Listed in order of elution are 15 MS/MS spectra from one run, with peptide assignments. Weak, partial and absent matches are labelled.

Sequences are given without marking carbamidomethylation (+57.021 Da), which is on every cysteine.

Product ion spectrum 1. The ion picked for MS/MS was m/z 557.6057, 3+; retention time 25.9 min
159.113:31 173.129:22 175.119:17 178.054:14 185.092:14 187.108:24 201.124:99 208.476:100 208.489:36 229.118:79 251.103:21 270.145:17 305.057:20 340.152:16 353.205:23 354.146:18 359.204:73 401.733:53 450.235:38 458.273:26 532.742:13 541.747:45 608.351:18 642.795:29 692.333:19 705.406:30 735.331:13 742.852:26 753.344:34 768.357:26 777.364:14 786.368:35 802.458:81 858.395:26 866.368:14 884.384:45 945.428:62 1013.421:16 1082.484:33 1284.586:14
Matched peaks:
- y1 +R, 175.119
- y3 +PS, 359.204
- y4 +V, 458.273
- y8, 858.395
- y9 +S, 945.428
- y10 +H, 1082.484
- y10 2+, 541.747
- y12 +TT, 1284.586
- y12 2+, 642.795
- y13 2+ +V, 692.333
- y14 2+ +T, 742.852
- y15 2+ +S, 786.368
- b2 +VS, 187.108
- y10-H2O 2+, 532.742
- y15-H2O 2+, 777.364
- b3-H2O, 270.145
- a2, 159.113
- int TV-CO, 173.129
- int PS, 185.092
- int TV, 201.124
- int EV, 229.118
Possible identities:
- VSTVTTHSSD[Dehydrated]SEVPSR 40%
- VSTVTTHSSDS[Dehydrated]EVPSR 20%
- VSTVTTHSSDSE[Dehydrated]VPSR 15%
- VSTVTTHSS[Dehydrated]DSEVPSR 10%
Same sequence; the site is what is uncertain.
Organism: Mus musculus

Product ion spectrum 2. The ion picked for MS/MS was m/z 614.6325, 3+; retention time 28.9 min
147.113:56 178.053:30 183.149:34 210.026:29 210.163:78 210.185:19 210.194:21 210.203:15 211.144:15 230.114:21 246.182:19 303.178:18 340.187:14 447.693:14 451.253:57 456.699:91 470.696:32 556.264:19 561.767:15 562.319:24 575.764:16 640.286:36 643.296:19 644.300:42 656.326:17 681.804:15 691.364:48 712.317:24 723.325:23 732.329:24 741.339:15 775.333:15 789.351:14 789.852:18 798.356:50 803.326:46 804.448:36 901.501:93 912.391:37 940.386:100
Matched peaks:
- y1 +K, 147.113
- y2 +V, 246.182
- y5 +TTN, 562.319
- y6 +E, 691.364
- y7 +L, 804.448
- y8 +P, 901.501
- y8 2+, 451.253
- b4, 556.264
- b5 +S, 643.296
- b6 +C, 803.326
- b7 +H, 940.386
- b7 2+, 470.696
- b9 2+ +PL, 575.764
- b10 2+ +E, 640.286
- b12 2+ +TT, 741.339
- b13 2+ +N, 798.356
- b11-H2O 2+, 681.804
- b12-H2O 2+, 732.329
- b13-H2O 2+, 789.351
- a6, 775.333
- a7, 912.391
- int PL-CO, 183.149
- int PL, 211.144
- int PLE, 340.187
- int PLETTN, 656.326
- b5 13C, 644.300
- b13-H2O 2+ 13C, 789.852
Possible identities:
- DRFHSCHPLETTNVK selected as M+1 99%
Chemical formula: C78H121N25O25S | Backbone bonds with an ion: 10 of 14 | Organism: Mus musculus

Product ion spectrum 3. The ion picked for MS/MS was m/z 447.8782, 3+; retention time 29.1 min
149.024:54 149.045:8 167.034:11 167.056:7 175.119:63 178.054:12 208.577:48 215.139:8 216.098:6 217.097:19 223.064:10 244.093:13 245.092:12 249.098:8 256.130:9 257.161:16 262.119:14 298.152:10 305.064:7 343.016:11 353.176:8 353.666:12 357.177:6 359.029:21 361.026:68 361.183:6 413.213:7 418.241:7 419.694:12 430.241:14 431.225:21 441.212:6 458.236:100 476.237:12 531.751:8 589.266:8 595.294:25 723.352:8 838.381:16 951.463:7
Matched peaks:
- y1 +R, 175.119
- y3 +AD, 361.183
- y4 +P, 458.236
- y5 +H, 595.294
- y5 2+, 298.152
- y6 +Q, 723.352
- y7 +D, 838.381
- y7 2+, 419.694
- y8 +L, 951.463
- y8 2+, 476.237
- b2 +FN, 262.119
- y4-NH3, 441.212
- y6-H2O 2+, 353.176
- y6-NH3 2+, 353.666
- y9-H2O 2+, 531.751
- y10-NH3 2+, 589.266
- b2-NH3, 245.092
- int NE-CO, 216.098
- int NE, 244.093
- int NEL, 357.177
Possible identities:
- FNELDQHPADR 99%
Chemical formula: C57H84N18O20 | Backbone bonds with an ion: 8 of 10 | Organism: Mus musculus

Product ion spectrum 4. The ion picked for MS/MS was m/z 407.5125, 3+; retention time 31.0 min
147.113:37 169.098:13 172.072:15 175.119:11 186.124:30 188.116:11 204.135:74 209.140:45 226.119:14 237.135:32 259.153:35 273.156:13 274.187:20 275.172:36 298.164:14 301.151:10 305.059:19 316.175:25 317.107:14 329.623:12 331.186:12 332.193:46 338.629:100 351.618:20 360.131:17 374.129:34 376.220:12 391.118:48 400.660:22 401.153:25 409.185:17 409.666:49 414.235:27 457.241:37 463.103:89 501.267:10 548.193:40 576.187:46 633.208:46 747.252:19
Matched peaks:
- y1 +K, 147.113
- y2 +G, 204.135
- y3 +A, 275.172
- y4 +T, 376.220
- b2 +HV, 237.135
- y2-H2O, 186.124
- a2, 209.140
Possible identities:
- HVGDLGNVTAGK + an iron(III) ion in place of three protons (+52.911 Da) (site open) 40%

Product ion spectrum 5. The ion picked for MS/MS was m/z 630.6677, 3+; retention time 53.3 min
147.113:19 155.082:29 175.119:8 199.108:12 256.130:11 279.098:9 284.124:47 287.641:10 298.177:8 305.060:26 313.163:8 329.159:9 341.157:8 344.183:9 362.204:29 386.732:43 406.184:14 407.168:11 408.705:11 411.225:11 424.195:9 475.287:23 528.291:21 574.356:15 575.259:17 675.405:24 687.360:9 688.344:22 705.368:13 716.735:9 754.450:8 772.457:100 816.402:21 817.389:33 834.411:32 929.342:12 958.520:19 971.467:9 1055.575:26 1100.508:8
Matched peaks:
- y1 +K, 147.113
- y3 +SQ, 362.204
- y4 +L, 475.287
- y5 +V, 574.356
- y6 +T, 675.405
- y7 +P, 772.457
- y7 2+, 386.732
- y9 +GE, 958.520
- y10 +P, 1055.575
- y10 2+, 528.291
- b4, 424.195
- b7 +PAL, 705.368
- b8 +E, 834.411
- y7-H2O, 754.450
- b4-H2O, 406.184
- b4-NH3, 407.168
- b6-NH3, 575.259
- b6-H2O 2+, 287.641
- b7-H2O, 687.360
- b7-NH3, 688.344
- b7-H2O 2+, 344.183
- b8-H2O, 816.402
- b8-NH3, 817.389
- b8-H2O 2+, 408.705
- b10-NH3, 971.467
- b11-NH3, 1100.508
- int PG, 155.082
- int PT, 199.108
- int EPG, 284.124
- int PTV, 298.177
- int PALE, 411.225
Possible identities:
- QASHPALEPGEPTVLSQK selected as M+1 99%
Chemical formula: C82H133N23O28 | Backbone bonds with an ion: 10 of 17 | Organism: Mus musculus

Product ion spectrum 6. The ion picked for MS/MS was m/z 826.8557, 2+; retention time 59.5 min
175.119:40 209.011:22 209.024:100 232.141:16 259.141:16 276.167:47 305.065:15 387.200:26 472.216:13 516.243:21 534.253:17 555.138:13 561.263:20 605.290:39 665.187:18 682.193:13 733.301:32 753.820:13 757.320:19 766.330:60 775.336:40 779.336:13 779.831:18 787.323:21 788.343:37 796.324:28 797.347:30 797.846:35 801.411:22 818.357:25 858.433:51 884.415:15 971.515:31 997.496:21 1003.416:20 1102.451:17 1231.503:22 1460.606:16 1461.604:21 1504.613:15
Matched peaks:
- y1 +R, 175.119
- y2 +T, 276.167
- y4 +EE, 534.253
- y5 +A, 605.290
- y7 +PV, 801.411
- y8 +G, 858.433
- y9 +L, 971.515
- b5, 682.193
- y2-NH3, 259.141
- y3-H2O, 387.200
- y4-H2O, 516.243
Possible identities:
- ELEEQLGPVAEETR, carrying an iron(III) ion in place of three protons (+52.911 Da) at an undetermined site 90%
Organism: Mus musculus

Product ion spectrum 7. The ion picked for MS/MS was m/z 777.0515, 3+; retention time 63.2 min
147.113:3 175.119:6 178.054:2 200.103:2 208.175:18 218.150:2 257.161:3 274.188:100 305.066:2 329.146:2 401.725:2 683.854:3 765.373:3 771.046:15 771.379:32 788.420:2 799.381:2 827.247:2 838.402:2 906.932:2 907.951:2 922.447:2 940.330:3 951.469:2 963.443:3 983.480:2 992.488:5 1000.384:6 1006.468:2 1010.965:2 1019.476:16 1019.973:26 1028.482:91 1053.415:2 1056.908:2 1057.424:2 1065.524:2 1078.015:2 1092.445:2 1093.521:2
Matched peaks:
- y1 +R, 175.119
- y2 +V, 274.188
- y11 2+, 683.854
- y15 2+, 907.951
- y16 2+ +S, 951.469
- y18 2+ +EV, 1065.524
- b2 +QA, 200.103
- b3 +E, 329.146
- b9, 963.443
- b16 2+, 922.447
- b18 2+ +PD, 1028.482
- b19 2+ +V, 1078.015
- y2-NH3, 257.161
- y13-NH3 2+, 799.381
- y17-NH3 2+, 992.488
- b18-H2O 2+, 1019.476
- b18-NH3 2+, 1019.973
- p-H2O 3+, 771.046
- p-NH3 3+, 771.379
Possible identities:
- QAEVSSIPEHLTNCVRPDVR with a sodium ion in place of a proton (+21.982 Da) (unlocalised) 40%

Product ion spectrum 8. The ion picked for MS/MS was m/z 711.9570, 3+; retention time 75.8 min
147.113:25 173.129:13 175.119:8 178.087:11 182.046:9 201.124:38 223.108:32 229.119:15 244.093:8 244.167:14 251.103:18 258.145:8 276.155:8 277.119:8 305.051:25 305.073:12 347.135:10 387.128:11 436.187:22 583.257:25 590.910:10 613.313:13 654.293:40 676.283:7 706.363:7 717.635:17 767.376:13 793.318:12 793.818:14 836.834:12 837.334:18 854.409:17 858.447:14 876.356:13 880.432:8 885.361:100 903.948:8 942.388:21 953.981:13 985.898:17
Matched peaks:
- y1 +K, 147.113
- y2 +E, 276.155
- y3 +C, 436.187
- y4 +F, 583.257
- y5 +A, 654.293
- y6 +L, 767.376
- y7 +S, 854.409
- y13 2+, 793.318
- y14 2+ +S, 836.834
- y15 2+ +P, 885.361
- y16 2+ +N, 942.388
- y17 2+ +S, 985.898
- b2 +YS, 251.103
- y2-H2O, 258.145
- y15-H2O 2+, 876.356
- b3-H2O, 347.135
- a2, 223.108
- int SL-CO, 173.129
- int SL, 201.124
- y13 2+ 13C, 793.818
- y14 2+ 13C, 837.334
Possible identities:
- YSNPSSCFGEESLAFCEK with a sodium ion in place of a proton (+21.982 Da) (unlocalised) 90%
Organism: Mus musculus

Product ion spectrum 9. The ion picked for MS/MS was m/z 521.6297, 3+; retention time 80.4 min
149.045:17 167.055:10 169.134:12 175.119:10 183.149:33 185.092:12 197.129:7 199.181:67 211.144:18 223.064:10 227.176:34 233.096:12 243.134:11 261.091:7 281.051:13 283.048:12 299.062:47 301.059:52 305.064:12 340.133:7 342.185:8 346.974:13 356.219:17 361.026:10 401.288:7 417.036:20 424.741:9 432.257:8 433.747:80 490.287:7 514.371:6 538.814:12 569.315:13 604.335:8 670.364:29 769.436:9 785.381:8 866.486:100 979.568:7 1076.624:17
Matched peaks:
- y1 +R, 175.119
- y4 +SAV, 432.257
- y5 +H, 569.315
- y6 +T, 670.364
- y7 +V, 769.436
- y8 +P, 866.486
- y8 2+, 433.747
- y9 +L, 979.568
- y9 2+, 490.287
- y10 +P, 1076.624
- y10 2+, 538.814
- y11 2+ +M, 604.335
- b2 +LL, 227.176
- b3 +E, 356.219
- y8-H2O 2+, 424.741
- a2, 199.181
- int PV-CO, 169.134
- int PL-CO, 183.149
- int PV, 197.129
- int PL, 211.144
- int EM-CO, 233.096
- int LE, 243.134
- int EM, 261.091
- int MPL, 342.185
Possible identities:
- LLEMPLPVTHSAVR 99%
Chemical formula: C70H119N19O19S | Backbone bonds with an ion: 10 of 13 | Organism: Mus musculus

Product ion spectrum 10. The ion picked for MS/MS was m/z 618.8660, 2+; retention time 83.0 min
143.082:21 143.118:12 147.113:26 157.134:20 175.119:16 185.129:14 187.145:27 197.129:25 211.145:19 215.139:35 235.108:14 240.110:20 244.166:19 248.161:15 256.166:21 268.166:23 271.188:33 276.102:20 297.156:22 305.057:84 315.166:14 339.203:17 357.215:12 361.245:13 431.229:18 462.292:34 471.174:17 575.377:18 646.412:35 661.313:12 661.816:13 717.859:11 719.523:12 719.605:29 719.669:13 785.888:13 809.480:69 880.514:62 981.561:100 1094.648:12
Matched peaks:
- y1 +K, 147.113
- y2 +T, 248.161
- y3 +L, 361.245
- y4 +T, 462.292
- y5 +L, 575.377
- y6 +A, 646.412
- y7 +Y, 809.480
- y8 +A, 880.514
- y9 +T, 981.561
- y10 +I, 1094.648
- b2 +AA, 143.082
- b3 +I, 256.166
- b4 +T, 357.215
- b4-H2O, 339.203
- int AI-CO, 157.134
- int AI, 185.129
- int IT-CO, 187.145
- int IT-H2O, 197.129
- int IT, 215.139
- int AY, 235.108
Possible identities:
- AAITAYALTLTK 99%
Chemical formula: C57H97N13O17 | Backbone bonds with an ion: 10 of 11

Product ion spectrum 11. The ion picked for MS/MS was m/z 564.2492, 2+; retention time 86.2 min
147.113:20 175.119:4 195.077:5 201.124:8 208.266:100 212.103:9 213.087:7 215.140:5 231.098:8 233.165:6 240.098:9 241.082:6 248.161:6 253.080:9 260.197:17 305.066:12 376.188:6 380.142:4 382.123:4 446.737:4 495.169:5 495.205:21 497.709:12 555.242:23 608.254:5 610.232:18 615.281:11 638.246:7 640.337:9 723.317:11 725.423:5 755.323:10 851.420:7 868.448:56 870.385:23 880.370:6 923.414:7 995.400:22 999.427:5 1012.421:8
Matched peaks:
- y2 +D[Cation:Na]P, 253.080
- y3 +E, 382.123
- y4 +I, 495.205
- y5 +D, 610.232
- y6 +L, 723.317
- y7 +F, 870.385
- y8 +E, 999.427
- b8, 1012.421
- b2-H2O, 240.098
- b2-NH3, 241.082
- b5-H2O, 615.281
- b8-NH3, 995.400
- p-H2O 2+, 555.242
- int FLD, 376.188
- int IED[Cation:Na], 380.142
- int DIED[Cation:Na], 495.169
Possible identities:
- QEFLDIEDP, carrying a sodium ion in place of a proton (+21.982 Da) at an undetermined site 90%
Organism: Mus musculus

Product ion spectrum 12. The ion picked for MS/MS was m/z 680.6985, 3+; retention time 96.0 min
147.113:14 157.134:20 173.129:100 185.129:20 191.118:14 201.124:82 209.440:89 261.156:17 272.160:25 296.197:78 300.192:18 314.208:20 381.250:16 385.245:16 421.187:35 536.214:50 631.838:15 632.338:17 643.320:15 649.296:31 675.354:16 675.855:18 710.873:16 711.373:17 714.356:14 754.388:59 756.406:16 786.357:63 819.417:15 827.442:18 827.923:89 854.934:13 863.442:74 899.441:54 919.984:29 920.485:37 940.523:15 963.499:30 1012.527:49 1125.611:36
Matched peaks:
- y1 +K, 147.113
- y2 +N, 261.156
- y3 +C, 421.187
- y4 +D, 536.214
- y5 +I, 649.296
- y6 +H, 786.357
- y7 +L, 899.441
- y8 +I, 1012.527
- y9 +L, 1125.611
- y10 2+ +H, 631.838
- y11 2+ +S, 675.354
- y12 2+ +A, 710.873
- y13 2+ +S, 754.388
- y14 2+ +F, 827.923
- y15 2+ +A, 863.442
- y16 2+ +L, 919.984
- y17 2+ +S, 963.499
- b2 +LS, 201.124
- b3 +L, 314.208
- b4 +A, 385.245
- y14-NH3 2+, 819.417
- y15-NH3 2+, 854.934
- b3-H2O, 296.197
- a2, 173.129
- int LA-CO, 157.134
- int LA, 185.129
- int SLA, 272.160
- y10 2+ 13C, 632.338
- y11 2+ 13C, 675.855
- y12 2+ 13C, 711.373
- y16 2+ 13C, 920.485
Possible identities:
- LSLAFSASHLILHIDCNK selected as M+1 99%
Chemical formula: C91H147N25O26S | Backbone bonds with an ion: 17 of 17 | Organism: Mus musculus

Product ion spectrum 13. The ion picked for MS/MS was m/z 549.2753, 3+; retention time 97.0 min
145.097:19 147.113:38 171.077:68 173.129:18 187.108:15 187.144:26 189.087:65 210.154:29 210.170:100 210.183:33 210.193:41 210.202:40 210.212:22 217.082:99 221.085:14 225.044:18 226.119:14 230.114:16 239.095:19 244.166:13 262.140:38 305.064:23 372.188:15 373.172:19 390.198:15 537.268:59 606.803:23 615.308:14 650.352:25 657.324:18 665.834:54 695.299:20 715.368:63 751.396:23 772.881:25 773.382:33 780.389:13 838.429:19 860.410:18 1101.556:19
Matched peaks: no ion series assigned
Possible identities: no peptide assigned

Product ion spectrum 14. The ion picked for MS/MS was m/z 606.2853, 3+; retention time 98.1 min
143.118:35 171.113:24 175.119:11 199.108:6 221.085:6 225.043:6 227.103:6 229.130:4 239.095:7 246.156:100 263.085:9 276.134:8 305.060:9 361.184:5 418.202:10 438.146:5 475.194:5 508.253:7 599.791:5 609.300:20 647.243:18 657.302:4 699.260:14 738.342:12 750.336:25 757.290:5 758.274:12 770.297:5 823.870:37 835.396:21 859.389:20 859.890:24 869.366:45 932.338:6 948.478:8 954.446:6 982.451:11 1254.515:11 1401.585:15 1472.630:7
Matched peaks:
- y1 +R, 175.119
- y2 +A, 246.156
- y3 +D, 361.184
- y4 +F, 508.253
- y5 +T, 609.300
- y6 +E, 738.342
- y7 +P, 835.396
- y7 2+, 418.202
- y8 +L, 948.478
- y11 2+ +D[Cation:Na]ID, 657.302
- y13 2+ +GE, 750.336
- y14 2+ +F, 823.870
- y15 2+ +A, 859.389
- b2 +VA, 171.113
- b8, 869.366
- b9 +L, 982.451
- y2-NH3, 229.130
- a2, 143.118
- int PE-CO, 199.108
- int PE, 227.103
- int AFG, 276.134
- y15 2+ 13C, 859.890
Possible identities:
- VAFGEDIDLPETFDAR with a sodium ion in place of a proton (+21.982 Da) (unlocalised) 90%
Organism: Mus musculus

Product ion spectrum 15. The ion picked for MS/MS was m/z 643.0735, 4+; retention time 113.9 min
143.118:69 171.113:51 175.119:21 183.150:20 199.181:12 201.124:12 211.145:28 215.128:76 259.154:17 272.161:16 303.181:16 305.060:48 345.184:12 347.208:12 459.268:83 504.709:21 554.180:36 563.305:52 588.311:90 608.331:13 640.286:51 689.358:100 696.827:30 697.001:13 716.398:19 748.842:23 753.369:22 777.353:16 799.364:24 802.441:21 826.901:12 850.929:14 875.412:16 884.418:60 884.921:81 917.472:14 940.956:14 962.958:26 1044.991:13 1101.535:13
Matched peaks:
- y1 +R, 175.119
- y4 +GNL, 459.268
- y5 +E, 588.311
- y6 +T, 689.358
- y6 2+, 345.184
- y7 +I, 802.441
- y8 +D, 917.472
- y17 2+, 962.958
- b2 +AV, 171.113
- b3 +T, 272.161
- a2, 143.118
- int PL-CO, 183.150
- int VT, 201.124
- int PL, 211.145
Possible identities:
- AVTPLYPANQADIIFDITEGNLR and a calcium ion in place of two protons (+37.947 Da), position not fixed by the fragments 40%

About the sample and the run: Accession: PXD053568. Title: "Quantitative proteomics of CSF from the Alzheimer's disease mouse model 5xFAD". Derived from Mus musculus. The sample: material: cerebrospinal fluid. Proteolysis: trypsin. Data were collected with HCD fragmentation on Q Exactive HF.